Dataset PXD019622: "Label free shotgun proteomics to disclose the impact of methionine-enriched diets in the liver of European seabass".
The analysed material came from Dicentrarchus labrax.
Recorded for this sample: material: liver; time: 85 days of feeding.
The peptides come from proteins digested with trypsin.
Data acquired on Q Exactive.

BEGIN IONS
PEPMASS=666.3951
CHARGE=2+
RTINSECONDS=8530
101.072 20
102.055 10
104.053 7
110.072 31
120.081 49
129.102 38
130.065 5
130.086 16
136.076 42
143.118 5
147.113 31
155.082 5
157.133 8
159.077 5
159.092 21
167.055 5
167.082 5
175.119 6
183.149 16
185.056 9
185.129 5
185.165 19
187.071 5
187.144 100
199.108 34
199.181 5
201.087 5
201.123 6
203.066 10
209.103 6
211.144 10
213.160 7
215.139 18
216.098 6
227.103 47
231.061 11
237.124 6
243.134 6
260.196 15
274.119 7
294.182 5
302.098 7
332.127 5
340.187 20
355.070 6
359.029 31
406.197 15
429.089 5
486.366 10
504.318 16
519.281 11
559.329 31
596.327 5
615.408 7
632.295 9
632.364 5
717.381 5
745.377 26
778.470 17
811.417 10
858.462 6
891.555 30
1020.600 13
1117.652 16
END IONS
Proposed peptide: TLPELYELILK (confidence 0.99)
Mods: none
Monoisotopic mass: 1330.7748 Da
Precursor error: +0.6 ppm
Share of listed intensity explained: 50%
Backbone bonds with an ion: 8 of 10
Source protein: Alpha-L-fucosidase (fuca2, A0A8P4GQS9)
Neutral mass: 1330.776 Da
Residues the ladder does not order: T1-L2
Peak labels:
102.055,E immonium
129.102,y1-H2O
130.086,y1-NH3
136.076,Y immonium
147.113,y1
187.144,a2
215.139,b2
260.196,y2
294.182,b3-H2O
340.187,internal LPE
406.197,internal ELY
486.366,y4
519.281,internal LYEL
559.329,y9²⁺
615.408,y5
632.295,internal PELYE
717.381,b6
745.377,internal PELYEL
778.470,y6
891.555,y7
1020.600,y8
1117.652,y9